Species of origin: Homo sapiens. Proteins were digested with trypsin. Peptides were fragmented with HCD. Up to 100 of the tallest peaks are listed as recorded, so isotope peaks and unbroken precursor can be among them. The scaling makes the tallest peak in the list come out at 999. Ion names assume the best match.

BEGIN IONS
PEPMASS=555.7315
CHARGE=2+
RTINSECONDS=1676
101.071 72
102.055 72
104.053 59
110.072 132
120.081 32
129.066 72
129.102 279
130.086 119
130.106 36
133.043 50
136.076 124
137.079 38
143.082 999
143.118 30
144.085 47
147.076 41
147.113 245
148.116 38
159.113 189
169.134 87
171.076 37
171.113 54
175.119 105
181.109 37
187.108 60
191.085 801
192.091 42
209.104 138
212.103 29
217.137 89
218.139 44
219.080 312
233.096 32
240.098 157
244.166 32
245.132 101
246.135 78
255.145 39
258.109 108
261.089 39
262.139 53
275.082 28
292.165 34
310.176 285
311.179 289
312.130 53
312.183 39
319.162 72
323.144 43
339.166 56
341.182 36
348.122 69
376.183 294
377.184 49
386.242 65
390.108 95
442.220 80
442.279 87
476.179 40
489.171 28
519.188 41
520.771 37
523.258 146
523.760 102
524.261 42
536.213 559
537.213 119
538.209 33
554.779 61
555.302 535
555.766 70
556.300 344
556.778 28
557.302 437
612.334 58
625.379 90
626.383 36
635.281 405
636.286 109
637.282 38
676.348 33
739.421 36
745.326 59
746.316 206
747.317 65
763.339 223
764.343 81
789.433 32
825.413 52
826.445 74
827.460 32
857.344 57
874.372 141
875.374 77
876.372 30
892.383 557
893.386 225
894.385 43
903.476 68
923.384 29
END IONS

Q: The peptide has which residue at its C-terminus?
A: K = lysine.

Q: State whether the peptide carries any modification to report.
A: Reportable modification: yes; carbamidomethylation on C6.

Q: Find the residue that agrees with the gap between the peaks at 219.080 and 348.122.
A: Gap: 129.042 | Match: glutamate (E) | Residue mass: 129.043

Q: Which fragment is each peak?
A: 147.113 (y1), 262.139 (y2), 319.162 (y3), 376.183 (y4), 536.213 (y5), 635.281 (y6), 763.339 (y7), 892.383 (y8), 219.080 (b2), 348.122 (b3), 476.179 (b4), 129.102 (y1-H2O), 130.086 (y1-NH3), 519.188 (y5-NH3), 745.326 (y7-H2O), 746.316 (y7-NH3), 874.372 (y8-H2O), 191.085 (a2), 233.096 (ME-CO internal), 240.098 (EQ-H2O internal), 258.109 (EQ internal), 261.089 (ME internal), 275.082 (C[Carbamidomethyl]GG internal), 390.108 (C[Carbamidomethyl]GGD internal), 101.071 (imm. Q), 102.055 (imm. E), 104.053 (imm. M), 133.043 (imm. C(cam)), 130.106 (y1-H2O isotope), 148.116 (y1 isotope), 377.184 (y4 isotope), 537.213 (y5 isotope), 636.286 (y6 isotope), 747.317 (y7-NH3 isotope), 764.343 (y7 isotope), 875.374 (y8-H2O isotope), 876.372 (y8-H2O 2nd isotope), 893.386 (y8 isotope), 894.385 (y8 2nd isotope)

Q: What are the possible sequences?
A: SMEQVC[Carbamidomethyl]GGDK, 0.99

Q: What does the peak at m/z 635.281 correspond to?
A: m/z 635.281 corresponds to y6, i.e. the last 6 residues (VCGGDK), charge 1+.

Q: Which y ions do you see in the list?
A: y1, y2, y3, y4, y5, y6, y7 and y8.

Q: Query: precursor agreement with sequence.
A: Calculated m/z: 555.7313; error: +0.3 ppm.